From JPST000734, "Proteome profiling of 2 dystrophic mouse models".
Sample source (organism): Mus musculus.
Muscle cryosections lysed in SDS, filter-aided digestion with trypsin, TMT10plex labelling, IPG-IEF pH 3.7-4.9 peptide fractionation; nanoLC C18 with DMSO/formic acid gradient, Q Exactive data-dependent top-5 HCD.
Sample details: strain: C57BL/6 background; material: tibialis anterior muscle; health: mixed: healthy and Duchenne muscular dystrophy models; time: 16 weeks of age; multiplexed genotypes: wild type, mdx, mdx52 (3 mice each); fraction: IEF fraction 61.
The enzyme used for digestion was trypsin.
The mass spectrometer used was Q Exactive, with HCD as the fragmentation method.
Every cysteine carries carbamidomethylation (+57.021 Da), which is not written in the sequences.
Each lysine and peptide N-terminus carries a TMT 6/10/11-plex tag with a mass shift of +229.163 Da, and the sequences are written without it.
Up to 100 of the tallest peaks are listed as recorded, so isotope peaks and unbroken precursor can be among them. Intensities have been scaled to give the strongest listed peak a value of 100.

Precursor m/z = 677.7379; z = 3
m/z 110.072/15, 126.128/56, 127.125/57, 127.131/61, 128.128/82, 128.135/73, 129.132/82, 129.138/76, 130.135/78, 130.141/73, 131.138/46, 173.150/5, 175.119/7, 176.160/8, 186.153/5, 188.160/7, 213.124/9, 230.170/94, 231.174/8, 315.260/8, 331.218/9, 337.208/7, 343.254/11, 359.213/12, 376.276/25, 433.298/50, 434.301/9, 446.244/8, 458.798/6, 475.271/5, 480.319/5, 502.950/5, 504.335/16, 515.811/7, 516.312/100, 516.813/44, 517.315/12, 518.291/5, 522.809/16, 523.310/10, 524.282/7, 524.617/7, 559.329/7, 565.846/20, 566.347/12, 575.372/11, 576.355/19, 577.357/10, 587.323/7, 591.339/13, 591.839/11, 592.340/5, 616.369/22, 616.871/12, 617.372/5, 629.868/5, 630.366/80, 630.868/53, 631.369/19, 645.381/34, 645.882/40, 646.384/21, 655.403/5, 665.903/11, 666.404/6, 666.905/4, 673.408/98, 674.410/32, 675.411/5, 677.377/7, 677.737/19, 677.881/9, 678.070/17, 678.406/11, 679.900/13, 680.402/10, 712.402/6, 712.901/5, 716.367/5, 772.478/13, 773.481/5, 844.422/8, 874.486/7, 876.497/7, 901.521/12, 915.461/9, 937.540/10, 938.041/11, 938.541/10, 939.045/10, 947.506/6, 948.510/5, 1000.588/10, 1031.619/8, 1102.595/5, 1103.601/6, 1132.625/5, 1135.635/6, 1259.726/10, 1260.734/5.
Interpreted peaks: 376.276 y1 +K; 433.298 y2 +G; 576.355 y3 +E(me); 673.408 y4 +P; 337.208 y4++; 772.478 y5 +V; 901.521 y6 +E; 1000.588 y7 +V; 359.213 b1 +E; 446.244 b2 +S; 559.329 b3 +L; 458.798 b4++ +K; 1031.619 b5 +D; 516.312 b5++; 565.846 b6++ +V; 1259.726 b7 +E; 630.366 b7++; 679.900 b8++ +V; 655.403 y4-H2O; 331.218 a1; 677.737 precursor+++; 230.170 cleaved tag; 126.128 reporter; 127.125 reporter; 127.131 reporter; 128.128 reporter; 128.135 reporter; 129.132 reporter; 129.138 reporter; 130.135 reporter; 130.141 reporter; 131.138 reporter; 231.174 cleaved tag 13C; 434.301 y2 13C; 516.813 b5++ 13C; 517.315 b5++ 13C2; 566.347 b6++ 13C; 577.357 y3 13C; 630.868 b7++ 13C; 631.369 b7++ 13C2; 674.410 y4 13C; 675.411 y4 13C2; 678.070 precursor+++ 13C; 678.406 precursor+++ 13C2; 680.402 b8++ 13C; 773.481 y5 13C; 1260.734 b7 13C
Call: ESLKDVEVPE(me)GK (confidence 90%)
PTMs: methylation on E10 | Molecular formula: C82[13C]12H158N17[15N]3O28 | Matched intensity: 76% | Organism: Mus musculus